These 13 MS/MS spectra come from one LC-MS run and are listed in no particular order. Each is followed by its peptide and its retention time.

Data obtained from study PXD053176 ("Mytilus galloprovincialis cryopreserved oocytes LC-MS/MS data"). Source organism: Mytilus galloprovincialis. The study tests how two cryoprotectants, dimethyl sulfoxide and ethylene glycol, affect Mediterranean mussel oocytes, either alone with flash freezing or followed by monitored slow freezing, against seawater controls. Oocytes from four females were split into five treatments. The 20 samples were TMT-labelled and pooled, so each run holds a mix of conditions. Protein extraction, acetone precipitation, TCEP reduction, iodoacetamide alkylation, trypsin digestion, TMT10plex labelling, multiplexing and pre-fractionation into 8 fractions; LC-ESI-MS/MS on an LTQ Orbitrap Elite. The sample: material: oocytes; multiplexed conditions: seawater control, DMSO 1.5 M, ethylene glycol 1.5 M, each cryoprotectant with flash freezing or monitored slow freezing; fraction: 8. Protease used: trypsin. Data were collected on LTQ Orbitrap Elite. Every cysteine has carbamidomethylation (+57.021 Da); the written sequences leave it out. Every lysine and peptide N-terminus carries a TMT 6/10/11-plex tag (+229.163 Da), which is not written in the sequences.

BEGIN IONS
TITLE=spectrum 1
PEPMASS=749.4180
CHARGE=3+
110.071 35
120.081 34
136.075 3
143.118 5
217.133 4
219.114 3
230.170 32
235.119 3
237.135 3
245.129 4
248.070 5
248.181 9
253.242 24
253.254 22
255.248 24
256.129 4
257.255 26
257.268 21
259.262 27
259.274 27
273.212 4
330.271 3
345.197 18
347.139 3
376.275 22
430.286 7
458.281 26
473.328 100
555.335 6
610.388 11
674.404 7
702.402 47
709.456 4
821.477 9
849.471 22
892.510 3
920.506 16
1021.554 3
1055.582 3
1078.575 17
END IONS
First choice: DLPFFATGISCVVHPK
How sure: 0.99
Marked peaks: {"110.071": "immonium H", "120.081": "immonium F", "217.133": "internal PF-CO", "219.114": "internal FA", "230.170": "intact tag", "235.119": "internal HP", "237.135": "internal VH", "245.129": "internal PF", "248.070": "internal SC", "345.197": "b1", "347.139": "internal SCV", "376.275": "y1", "430.286": "a2", "458.281": "b2", "473.328": "y2", "555.335": "b3", "610.388": "y3", "674.404": "a4", "702.402": "b4", "709.456": "y4", "821.477": "a5", "849.471": "b5", "892.510": "a6", "920.506": "b6", "1021.554": "b7", "1055.582": "y7", "1078.575": "b8"}
RT (min): 155.0

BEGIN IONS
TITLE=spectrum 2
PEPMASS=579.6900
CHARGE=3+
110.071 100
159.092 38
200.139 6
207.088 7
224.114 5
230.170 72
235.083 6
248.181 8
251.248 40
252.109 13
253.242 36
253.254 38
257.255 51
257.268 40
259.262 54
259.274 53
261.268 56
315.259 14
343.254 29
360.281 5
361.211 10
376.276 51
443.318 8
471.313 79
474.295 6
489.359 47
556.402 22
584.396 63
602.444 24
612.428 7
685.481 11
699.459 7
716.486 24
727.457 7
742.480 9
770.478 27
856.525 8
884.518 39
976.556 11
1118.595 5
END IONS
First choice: IQIWNHNILK
How sure: 0.99
Marked peaks: {"110.071": "immonium H", "159.092": "immonium W", "224.114": "internal NH-CO", "230.170": "intact tag", "252.109": "internal NH", "315.259": "a1", "343.254": "b1", "376.276": "y1", "443.318": "a2", "471.313": "b2", "489.359": "y2", "556.402": "a3", "584.396": "b3", "602.444": "y3", "699.459": "y4-NH3", "716.486": "y4", "742.480": "a4", "770.478": "b4", "856.525": "a5", "884.518": "b5", "1118.595": "b7-NH3"}
RT (min): 122.9

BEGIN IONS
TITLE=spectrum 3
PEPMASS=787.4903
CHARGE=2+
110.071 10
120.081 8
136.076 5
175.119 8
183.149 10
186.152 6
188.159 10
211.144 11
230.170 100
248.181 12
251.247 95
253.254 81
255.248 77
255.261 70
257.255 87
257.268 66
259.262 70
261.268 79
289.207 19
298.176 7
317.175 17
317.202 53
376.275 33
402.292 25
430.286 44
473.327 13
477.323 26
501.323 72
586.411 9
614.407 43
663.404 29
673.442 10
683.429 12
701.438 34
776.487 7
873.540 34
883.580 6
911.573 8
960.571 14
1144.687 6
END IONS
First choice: SIALSPLWTK
How sure: 0.99
Marked peaks: {"230.170": "intact tag", "289.207": "a1", "298.176": "internal LSP", "317.202": "b1", "376.275": "y1", "402.292": "a2", "430.286": "b2", "473.327": "a3", "477.323": "y2", "501.323": "b3", "586.411": "a4", "614.407": "b4", "663.404": "y3", "673.442": "a5", "683.429": "b5-H2O", "701.438": "b5", "776.487": "y4", "873.540": "y5", "883.580": "a7", "911.573": "b7", "960.571": "y6", "1144.687": "y8"}
RT (min): 149.1

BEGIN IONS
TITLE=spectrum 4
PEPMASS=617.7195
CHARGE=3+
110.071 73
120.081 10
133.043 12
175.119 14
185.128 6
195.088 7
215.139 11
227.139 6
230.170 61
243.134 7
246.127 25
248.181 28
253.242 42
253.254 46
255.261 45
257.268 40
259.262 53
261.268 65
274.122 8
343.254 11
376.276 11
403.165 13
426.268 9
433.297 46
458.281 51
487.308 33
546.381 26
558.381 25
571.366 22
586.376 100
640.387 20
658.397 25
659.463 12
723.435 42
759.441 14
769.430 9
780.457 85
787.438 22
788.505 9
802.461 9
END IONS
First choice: GISVHGVLAELIGK
How sure: 0.99
Marked peaks: {"110.071": "immonium H", "230.170": "intact tag", "376.276": "y1", "433.297": "y2", "487.308": "b3", "546.381": "y3", "558.381": "a4", "586.376": "b4", "659.463": "y4", "723.435": "b5", "780.457": "b6", "788.505": "y5"}
RT (min): 161.7

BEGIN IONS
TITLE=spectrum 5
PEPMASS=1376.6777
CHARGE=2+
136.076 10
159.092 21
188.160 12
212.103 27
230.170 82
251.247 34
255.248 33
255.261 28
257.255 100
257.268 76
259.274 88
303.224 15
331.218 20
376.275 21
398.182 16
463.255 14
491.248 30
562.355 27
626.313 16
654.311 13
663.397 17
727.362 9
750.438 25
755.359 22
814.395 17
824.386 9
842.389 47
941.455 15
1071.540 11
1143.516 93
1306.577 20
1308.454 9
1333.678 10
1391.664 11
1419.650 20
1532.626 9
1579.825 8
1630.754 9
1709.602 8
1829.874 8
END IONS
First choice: TCYTSVSDYLPNWWSTWK
How sure: 0.99
Marked peaks: {"136.076": "immonium Y", "159.092": "immonium W", "212.103": "internal PN", "230.170": "intact tag", "303.224": "a1", "331.218": "b1", "376.275": "y1", "398.182": "internal PNW", "463.255": "a2", "491.248": "b2", "562.355": "y2", "626.313": "a3", "654.311": "b3", "663.397": "y3", "727.362": "a4", "750.438": "y4", "755.359": "b4", "814.395": "a5", "824.386": "b5-H2O", "842.389": "b5", "941.455": "b6", "1143.516": "b8", "1306.577": "b9", "1333.678": "y8", "1391.664": "a10", "1419.650": "b10", "1630.754": "b12"}
RT (min): 194.5

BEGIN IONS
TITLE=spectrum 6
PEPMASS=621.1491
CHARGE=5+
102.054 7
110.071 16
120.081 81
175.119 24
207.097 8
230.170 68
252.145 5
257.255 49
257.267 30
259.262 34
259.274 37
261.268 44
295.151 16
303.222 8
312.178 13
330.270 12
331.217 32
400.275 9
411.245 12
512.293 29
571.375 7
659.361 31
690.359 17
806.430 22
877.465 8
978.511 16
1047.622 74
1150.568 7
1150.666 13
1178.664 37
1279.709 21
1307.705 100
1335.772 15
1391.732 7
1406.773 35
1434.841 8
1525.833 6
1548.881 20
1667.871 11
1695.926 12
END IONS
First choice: TPFDKMEVFNVKTAFFTVHR
How sure: 0.99
Marked peaks: {"102.054": "immonium E", "110.071": "immonium H", "120.081": "immonium F", "175.119": "y1", "230.170": "intact tag", "295.151": "y2-NH3", "303.222": "a1", "312.178": "y2", "331.217": "b1", "400.275": "a2", "411.245": "y3", "512.293": "y4", "571.375": "internal NVK", "659.361": "y5", "690.359": "b4", "806.430": "y6", "877.465": "y7", "978.511": "y8", "1047.622": "b5", "1150.666": "a6", "1178.664": "b6", "1279.709": "a7", "1307.705": "b7", "1335.772": "y9", "1406.773": "b8", "1434.841": "y10", "1548.881": "y11", "1667.871": "b10"}
RT (min): 157.8

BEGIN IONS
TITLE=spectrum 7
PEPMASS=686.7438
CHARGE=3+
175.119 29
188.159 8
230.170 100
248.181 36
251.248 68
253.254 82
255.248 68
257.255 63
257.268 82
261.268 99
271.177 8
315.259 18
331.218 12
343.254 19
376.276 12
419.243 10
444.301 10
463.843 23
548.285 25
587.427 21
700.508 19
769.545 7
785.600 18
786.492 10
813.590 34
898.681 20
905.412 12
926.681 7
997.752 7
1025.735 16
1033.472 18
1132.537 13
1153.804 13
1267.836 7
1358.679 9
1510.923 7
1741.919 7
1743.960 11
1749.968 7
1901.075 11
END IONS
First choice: IKLLVQNQDEMLR
How sure: 0.99
Marked peaks: {"175.119": "y1", "230.170": "intact tag", "271.177": "y2-NH3", "315.259": "a1", "343.254": "b1", "419.243": "y3", "463.843": "b4++", "548.285": "y4", "700.508": "b2", "785.600": "a3", "813.590": "b3", "898.681": "a4", "905.412": "y7", "926.681": "b4", "997.752": "a5", "1025.735": "b5", "1033.472": "y8", "1132.537": "y9", "1153.804": "b6", "1267.836": "b7", "1510.923": "b9"}
RT (min): 124.5

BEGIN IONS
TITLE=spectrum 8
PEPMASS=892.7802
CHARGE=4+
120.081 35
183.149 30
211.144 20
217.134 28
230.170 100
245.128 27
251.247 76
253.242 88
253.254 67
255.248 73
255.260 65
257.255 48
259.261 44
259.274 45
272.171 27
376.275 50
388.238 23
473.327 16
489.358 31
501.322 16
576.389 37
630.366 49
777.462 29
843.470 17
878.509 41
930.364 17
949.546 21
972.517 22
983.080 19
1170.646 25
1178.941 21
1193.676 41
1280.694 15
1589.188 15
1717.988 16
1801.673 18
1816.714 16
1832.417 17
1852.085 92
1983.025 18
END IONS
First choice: SAIEVNEVVKPLNIPLISPFATSNSLK
How sure: 0.99
Marked peaks: {"120.081": "immonium F", "230.170": "intact tag", "376.275": "y1", "388.238": "b2", "473.327": "a3", "489.358": "y2", "501.322": "b3", "576.389": "y3", "630.366": "b4", "777.462": "y5", "843.470": "b6", "878.509": "y6", "949.546": "y7", "972.517": "b7", "983.080": "b14++", "1170.646": "b9", "1193.676": "y9", "1280.694": "y10", "1852.085": "b13"}
RT (min): 182.3

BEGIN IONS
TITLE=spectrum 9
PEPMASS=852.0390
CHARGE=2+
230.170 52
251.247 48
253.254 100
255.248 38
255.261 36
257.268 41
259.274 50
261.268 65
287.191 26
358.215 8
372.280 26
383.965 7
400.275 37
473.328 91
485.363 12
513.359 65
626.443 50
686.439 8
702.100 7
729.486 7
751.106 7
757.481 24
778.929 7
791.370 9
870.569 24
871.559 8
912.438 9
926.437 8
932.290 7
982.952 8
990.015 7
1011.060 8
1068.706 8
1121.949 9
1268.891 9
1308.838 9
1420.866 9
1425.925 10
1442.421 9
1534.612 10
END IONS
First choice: GILLMLFGGVPK
How sure: 0.99
Marked peaks: {"230.170": "intact tag", "287.191": "b1", "358.215": "internal LLM", "372.280": "a2", "400.275": "b2", "473.328": "y2", "485.363": "a3", "513.359": "b3", "626.443": "b4", "686.439": "y5", "729.486": "a5", "757.481": "b5", "870.569": "b6"}
RT (min): 208.6

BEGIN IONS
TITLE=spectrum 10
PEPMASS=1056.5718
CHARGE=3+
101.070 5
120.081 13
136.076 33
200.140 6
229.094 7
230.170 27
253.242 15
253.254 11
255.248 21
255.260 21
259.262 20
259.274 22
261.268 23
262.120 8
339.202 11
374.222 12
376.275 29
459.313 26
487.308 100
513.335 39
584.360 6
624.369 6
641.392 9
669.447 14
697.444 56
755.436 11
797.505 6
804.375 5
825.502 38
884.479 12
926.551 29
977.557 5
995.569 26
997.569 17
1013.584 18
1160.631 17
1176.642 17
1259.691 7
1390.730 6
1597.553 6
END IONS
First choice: SGLPLQTSYFNNLLMVYLENQHK
How sure: 0.99
Marked peaks: {"101.070": "immonium Q", "120.081": "immonium F", "136.076": "immonium Y", "229.094": "internal NN", "230.170": "intact tag", "262.120": "internal FN", "339.202": "internal PLQ", "374.222": "b2", "376.275": "y1", "459.313": "a3", "487.308": "b3", "513.335": "y2", "584.360": "b4", "624.369": "y3-NH3", "641.392": "y3", "669.447": "a5", "697.444": "b5", "755.436": "y4", "797.505": "a6", "825.502": "b6", "884.479": "y5", "926.551": "b7", "995.569": "b8-H2O", "997.569": "y6", "1013.584": "b8", "1160.631": "y7", "1176.642": "b9", "1259.691": "y8", "1390.730": "y9"}
RT (min): 195.5

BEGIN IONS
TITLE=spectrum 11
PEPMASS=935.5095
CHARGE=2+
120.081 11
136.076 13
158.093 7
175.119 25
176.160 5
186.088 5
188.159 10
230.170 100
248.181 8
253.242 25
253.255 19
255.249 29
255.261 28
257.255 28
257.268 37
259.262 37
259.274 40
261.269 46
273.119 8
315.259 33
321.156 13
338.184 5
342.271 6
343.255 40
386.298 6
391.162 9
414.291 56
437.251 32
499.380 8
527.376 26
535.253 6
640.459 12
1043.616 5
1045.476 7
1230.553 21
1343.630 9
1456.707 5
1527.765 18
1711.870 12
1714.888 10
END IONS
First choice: IAIIGQSMFGADVYR
How sure: 0.99
Marked peaks: {"120.081": "immonium F", "136.076": "immonium Y", "158.093": "y1-NH3", "175.119": "y1", "186.088": "internal GQ", "230.170": "intact tag", "273.119": "internal GQS", "315.259": "a1", "321.156": "y2-NH3", "338.184": "y2", "343.255": "b1", "386.298": "a2", "391.162": "internal FGAD", "414.291": "b2", "437.251": "y3", "499.380": "a3", "527.376": "b3", "535.253": "y4-NH3", "640.459": "b4", "1043.616": "b8", "1045.476": "y9", "1230.553": "y11", "1343.630": "y12", "1527.765": "y14"}
RT (min): 165.7

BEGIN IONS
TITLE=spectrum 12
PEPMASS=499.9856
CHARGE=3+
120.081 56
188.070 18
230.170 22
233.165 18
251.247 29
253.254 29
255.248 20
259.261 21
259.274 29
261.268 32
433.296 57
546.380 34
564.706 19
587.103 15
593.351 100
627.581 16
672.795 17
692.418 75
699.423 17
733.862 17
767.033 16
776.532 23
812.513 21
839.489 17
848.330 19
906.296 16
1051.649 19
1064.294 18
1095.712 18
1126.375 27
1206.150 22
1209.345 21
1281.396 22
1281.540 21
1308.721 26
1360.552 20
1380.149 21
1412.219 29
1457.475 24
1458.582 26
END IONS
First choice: LSYVFIIGK
How sure: 0.98
Marked peaks: {"120.081": "immonium F", "230.170": "intact tag", "433.296": "y2", "546.380": "y3", "593.351": "b3", "692.418": "b4", "839.489": "b5", "1051.649": "y7-NH3"}
RT (min): 165.2

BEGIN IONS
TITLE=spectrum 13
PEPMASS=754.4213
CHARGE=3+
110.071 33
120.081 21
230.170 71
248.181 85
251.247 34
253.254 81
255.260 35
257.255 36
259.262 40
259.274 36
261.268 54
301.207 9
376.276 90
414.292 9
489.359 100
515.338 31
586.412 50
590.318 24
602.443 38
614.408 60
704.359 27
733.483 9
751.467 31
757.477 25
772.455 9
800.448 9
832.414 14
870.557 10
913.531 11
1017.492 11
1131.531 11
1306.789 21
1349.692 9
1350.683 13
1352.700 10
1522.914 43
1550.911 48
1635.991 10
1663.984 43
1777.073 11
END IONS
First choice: CTVNQNANFLIGNPLK
How sure: 0.99
Marked peaks: {"120.081": "immonium F", "230.170": "intact tag", "376.276": "y1", "489.359": "y2", "586.412": "y3", "590.318": "b3", "704.359": "b4", "757.477": "y5", "832.414": "b5", "870.557": "y6", "1017.492": "b7", "1131.531": "b8"}
RT (min): 140.0